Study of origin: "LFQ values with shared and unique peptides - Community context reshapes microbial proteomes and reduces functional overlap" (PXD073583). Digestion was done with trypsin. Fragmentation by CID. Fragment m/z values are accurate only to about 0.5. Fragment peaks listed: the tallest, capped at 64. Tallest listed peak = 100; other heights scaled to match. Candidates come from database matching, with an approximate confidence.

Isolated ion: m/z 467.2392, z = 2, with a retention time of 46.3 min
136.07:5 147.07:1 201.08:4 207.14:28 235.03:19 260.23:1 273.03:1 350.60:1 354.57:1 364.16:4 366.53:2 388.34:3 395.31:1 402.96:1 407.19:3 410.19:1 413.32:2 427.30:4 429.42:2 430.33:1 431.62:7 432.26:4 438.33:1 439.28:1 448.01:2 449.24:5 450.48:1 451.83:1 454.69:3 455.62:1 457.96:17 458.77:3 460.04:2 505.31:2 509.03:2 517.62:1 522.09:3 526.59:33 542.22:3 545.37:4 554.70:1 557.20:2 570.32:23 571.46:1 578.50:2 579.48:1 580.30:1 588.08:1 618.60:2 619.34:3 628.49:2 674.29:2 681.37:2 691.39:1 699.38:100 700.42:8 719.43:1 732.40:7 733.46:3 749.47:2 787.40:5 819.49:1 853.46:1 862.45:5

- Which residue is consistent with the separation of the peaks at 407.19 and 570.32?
  The spacing of 163.13 matches tyrosine (Y), whose residue mass is 163.06.

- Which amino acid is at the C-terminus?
  The residue is lysine (K).

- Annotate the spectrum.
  {"407.19": "y3 +FLK", "570.32": "y4 +Y", "699.38": "y5 +E", "862.45": "y6 +Y", "235.03": "b2 +AY", "364.16": "b3 +E", "787.40": "b6 +YFL", "681.37": "y5-18", "207.14": "a2", "457.96": "precursor-18^2", "136.07": "imm(Y)", "571.46": "y4 13C", "700.42": "y5 13C"}

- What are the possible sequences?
  1. AYEYFLK (confidence 99%)

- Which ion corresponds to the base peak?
  The peak at m/z 699.38 is assigned to y5, which represents the last 5 residues (EYFLK), charge 1+.

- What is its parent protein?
  TPR repeat (SAMN02745229_00308, A0A1M5QGN3, Butyrivibrio fibrisolvens), residues 352 to 358.

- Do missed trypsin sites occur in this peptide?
  No missed sites.